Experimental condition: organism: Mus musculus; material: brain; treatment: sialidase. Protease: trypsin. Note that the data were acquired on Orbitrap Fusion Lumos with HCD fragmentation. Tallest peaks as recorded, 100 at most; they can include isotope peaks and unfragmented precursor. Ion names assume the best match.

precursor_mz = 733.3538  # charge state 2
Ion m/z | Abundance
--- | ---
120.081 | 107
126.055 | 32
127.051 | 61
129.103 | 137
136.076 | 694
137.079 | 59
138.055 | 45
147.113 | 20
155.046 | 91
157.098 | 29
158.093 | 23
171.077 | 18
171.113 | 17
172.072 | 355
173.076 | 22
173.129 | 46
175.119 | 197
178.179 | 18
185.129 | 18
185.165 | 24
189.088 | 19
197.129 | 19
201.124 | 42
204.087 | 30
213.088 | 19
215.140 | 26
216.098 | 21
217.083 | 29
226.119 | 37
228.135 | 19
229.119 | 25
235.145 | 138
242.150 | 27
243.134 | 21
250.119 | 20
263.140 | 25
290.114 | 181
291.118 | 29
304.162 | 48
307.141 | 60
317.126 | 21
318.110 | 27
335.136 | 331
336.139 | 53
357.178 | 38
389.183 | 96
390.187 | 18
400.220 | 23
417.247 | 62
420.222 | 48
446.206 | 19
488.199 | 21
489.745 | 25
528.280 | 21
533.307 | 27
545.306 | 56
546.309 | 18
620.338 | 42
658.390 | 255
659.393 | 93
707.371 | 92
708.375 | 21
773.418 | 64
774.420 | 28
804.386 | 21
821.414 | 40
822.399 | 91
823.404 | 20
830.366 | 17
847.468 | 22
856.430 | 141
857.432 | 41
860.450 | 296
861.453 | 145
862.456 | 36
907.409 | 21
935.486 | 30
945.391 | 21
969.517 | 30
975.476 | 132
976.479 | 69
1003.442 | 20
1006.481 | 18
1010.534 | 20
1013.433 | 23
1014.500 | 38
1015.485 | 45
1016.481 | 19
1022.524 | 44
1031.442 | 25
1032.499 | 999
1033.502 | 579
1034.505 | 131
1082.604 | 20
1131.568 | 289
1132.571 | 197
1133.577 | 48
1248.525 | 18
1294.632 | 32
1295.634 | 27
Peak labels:
175.12: y1 +R
304.16: y2 +E
417.25: y3 +L
545.31: y4 +Q
658.39: y5 +L
773.42: y6 +D
860.45: y7 +S
975.48: y8 +D
1032.50: y9 +G
1131.57: y10 +V
1294.63: y11 +Y
172.07: b2 +GN
335.14: b3 +Y
158.09: y1-NH3
400.22: y3-NH3
528.28: y4-NH3
155.05: b2-NH3
317.13: b3-H2O
318.11: b3-NH3
1031.44: b10-H2O
307.14: a3
129.10: int VG-CO
157.10: int VG
201.12: int DL-CO
215.14: int LE-CO
229.12: int DL
235.15: int YV-CO
242.15: int LQ
243.13: int LE
263.14: int YV
357.18: int DLQ
136.08: imm. Y
137.08: imm. Y M+1
173.08: b2 M+1
336.14: b3 M+1
546.31: y4 M+1
659.39: y5 M+1
774.42: y6 M+1
861.45: y7 M+1
862.46: y7 M+2
976.48: y8 M+1
1033.50: y9 M+1
1034.51: y9 M+2
1132.57: y10 M+1
1133.58: y10 M+2
1295.63: y11 M+1
Rank 1: GNYVGDSDLQLER
Conf.: confident, 99%
Modified residues: none | Theoretical neutral mass: 1464.6845 Da | Share of listed intensity explained: 75% | Backbone bonds with an ion: 11 of 12 | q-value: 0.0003 | Precursor neutral mass: 1464.693 Da | Specificity: one end was not made by the enzyme